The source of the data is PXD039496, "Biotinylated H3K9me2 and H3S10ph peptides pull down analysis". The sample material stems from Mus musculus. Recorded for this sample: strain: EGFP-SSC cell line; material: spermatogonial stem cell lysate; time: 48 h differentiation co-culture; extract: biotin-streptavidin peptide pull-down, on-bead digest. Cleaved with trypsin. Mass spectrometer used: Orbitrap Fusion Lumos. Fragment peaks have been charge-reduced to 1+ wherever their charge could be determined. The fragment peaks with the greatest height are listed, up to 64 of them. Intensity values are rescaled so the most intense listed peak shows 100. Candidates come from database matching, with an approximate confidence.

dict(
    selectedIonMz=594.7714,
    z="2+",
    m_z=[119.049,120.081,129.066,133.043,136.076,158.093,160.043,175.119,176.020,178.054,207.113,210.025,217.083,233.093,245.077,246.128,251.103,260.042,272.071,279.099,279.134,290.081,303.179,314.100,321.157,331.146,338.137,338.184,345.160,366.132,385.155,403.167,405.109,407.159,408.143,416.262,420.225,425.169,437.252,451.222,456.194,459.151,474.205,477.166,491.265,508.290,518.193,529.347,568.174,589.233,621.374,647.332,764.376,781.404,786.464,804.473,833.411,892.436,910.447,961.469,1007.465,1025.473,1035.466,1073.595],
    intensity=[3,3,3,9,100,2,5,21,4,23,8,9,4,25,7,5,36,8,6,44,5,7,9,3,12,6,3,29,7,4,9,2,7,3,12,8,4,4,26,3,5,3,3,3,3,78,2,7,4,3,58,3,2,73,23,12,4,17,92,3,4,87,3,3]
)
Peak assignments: 175.119 = y1 +R, 338.184 = y2 +Y, 437.252 = y3 +V, 508.290 = y4 +A, 621.374 = y5 +L, 781.404 = y6 +C[+57.0215], 910.447 = y7 +E, 1025.473 = y8 +D, 279.099 = b2 +YD, 408.143 = b3 +E, 568.174 = b4 +C[+57.0215], 158.093 = y1-NH3, 321.157 = y2-NH3, 420.225 = y3-NH3, 491.265 = y4-NH3, 764.376 = y6-NH3, 892.436 = y7-H2O, 1007.465 = y8-H2O, 251.103 = a2, 217.083 = int(DE-CO), 245.077 = int(DE), 272.071 = int(EC[+57.0215]-H2O), 290.081 = int(EC[+57.0215]), 345.160 = int(C[+57.0215]LA), 385.155 = int(EC[+57.0215]L-H2O), 403.167 = int(EC[+57.0215]L), 405.109 = int(DEC[+57.0215]), 474.205 = int(EC[+57.0215]LA), 518.193 = int(DEC[+57.0215]L), 133.043 = C(cam) immonium, 136.076 = Y immonium
Sequence: YDEC[+57.0215]LAVYR, 0.99
Modifications: carbamidomethylation on C4
Formula: C52H77N13O17S
Theoretical neutral mass: 1187.5281 Da
Intensity explained: 78%
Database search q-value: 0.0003
Taxon: Mus musculus
Measured neutral mass: 1187.528 Da